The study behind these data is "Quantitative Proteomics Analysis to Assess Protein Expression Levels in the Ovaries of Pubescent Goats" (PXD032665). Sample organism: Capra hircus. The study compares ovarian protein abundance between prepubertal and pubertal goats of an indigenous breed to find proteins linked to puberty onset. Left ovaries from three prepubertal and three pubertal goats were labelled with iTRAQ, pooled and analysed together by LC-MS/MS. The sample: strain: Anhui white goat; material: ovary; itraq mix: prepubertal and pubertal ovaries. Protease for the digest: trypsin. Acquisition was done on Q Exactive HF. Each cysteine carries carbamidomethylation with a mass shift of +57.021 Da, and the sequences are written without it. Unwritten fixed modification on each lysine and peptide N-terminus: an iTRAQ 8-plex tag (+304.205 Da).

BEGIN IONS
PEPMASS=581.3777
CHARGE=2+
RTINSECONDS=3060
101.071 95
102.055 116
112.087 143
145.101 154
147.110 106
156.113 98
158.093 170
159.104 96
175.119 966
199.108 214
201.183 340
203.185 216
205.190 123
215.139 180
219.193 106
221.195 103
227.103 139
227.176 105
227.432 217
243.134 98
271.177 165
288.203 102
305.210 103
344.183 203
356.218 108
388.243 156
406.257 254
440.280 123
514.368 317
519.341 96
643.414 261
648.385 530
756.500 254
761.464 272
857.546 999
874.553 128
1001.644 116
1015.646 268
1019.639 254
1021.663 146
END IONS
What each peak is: y1 +R = 175.119; y2 +L = 288.203; y4 +LL = 514.368; y5 +E = 643.414; y6 +I = 756.500; b1 +T = 406.257; b2 +I = 519.341; b3 +E = 648.385; b4 +L = 761.464; b5 +L = 874.553; y1-NH3 = 158.093; y2-NH3 = 271.177; internal-IE-CO = 215.139; internal-LL = 227.176; internal-IE = 243.134; internal-IEL = 356.218; imm. E = 102.055; imm. R-NH3 = 112.087; cleaved tag = 305.210
ID: TIELLLR 0.99
Modified residues: only the fixed ones
Molecular formula: C46[13C]7H96N13[15N]O14
Theoretical neutral mass: 1160.7436 Da
Precursor mass error: -2.3 ppm
Backbone bonds with an ion: 6 of 6
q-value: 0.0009